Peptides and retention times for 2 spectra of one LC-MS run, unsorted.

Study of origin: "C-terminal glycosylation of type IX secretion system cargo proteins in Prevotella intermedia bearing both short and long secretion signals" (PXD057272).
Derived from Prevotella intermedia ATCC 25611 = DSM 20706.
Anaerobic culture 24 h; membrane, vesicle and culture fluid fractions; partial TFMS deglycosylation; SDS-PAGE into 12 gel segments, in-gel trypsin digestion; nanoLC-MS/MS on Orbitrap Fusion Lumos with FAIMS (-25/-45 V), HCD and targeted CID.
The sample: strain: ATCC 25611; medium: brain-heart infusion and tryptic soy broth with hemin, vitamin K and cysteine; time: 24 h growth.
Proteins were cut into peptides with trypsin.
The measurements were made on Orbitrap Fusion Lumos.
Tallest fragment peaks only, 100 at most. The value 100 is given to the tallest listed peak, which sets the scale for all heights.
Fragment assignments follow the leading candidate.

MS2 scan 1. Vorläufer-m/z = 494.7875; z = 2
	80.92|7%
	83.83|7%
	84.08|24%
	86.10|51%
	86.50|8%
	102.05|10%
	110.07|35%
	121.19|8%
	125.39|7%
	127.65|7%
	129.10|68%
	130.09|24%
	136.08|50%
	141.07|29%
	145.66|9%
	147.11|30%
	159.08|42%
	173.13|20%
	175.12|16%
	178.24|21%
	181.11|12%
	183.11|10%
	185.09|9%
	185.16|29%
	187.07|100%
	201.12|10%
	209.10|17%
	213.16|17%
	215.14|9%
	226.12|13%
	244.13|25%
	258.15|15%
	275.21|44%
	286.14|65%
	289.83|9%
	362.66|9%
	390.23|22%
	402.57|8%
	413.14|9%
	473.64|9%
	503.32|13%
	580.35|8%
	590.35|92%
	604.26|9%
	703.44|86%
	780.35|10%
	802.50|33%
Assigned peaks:
84.08  immonium K-NH3
86.10  immonium L/I
102.05  immonium E
129.10  y1-H2O
130.09  y1-NH3
147.11  y1
159.08  a2
173.13  internal-IS-CO
183.11  internal-IS-H2O
185.16  internal-VI-CO
187.07  b2
201.12  internal-IS
213.16  internal-VI
244.13  internal-DK
258.15  a3
275.21  y2
286.14  b3
390.23  y3
503.32  y4
590.35  y5
703.44  y6
802.50  y7
Candidate: GEVISIDKK (0.99)
Retention time: 23.2 min

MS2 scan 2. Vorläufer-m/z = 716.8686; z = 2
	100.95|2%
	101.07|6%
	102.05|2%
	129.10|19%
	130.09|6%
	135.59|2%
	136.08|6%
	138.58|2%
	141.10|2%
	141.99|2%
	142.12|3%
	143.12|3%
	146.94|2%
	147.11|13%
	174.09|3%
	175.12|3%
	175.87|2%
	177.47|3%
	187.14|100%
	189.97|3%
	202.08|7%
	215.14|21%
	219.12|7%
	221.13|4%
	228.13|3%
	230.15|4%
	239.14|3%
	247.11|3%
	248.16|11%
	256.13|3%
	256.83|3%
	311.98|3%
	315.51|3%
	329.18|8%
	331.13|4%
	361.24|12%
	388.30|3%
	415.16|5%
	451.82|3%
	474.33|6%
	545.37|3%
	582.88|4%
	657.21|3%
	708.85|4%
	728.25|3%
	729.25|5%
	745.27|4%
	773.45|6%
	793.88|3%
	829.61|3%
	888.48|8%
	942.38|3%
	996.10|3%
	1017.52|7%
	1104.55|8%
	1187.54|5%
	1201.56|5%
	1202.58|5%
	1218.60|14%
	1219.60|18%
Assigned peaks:
102.05  immonium E
129.10  y1-H2O
130.09  y1-NH3
147.11  y1
174.09  internal-NS-CO
187.14  a2
202.08  internal-NS
215.14  b2
228.13  internal-IN
230.15  y2-H2O
248.16  y2
329.18  b3
331.13  internal-NSE
361.24  y3
415.16  internal-DNNA
474.33  y4
545.37  y5
773.45  y7
888.48  y8
942.38  b9-NH3
1017.52  y9
1104.55  y10
1201.56  y11-NH3
1218.60  y11
1219.60  y11 iso1
Candidate: TINSEDNNAILTK (0.99)
Retention time: 27.8 min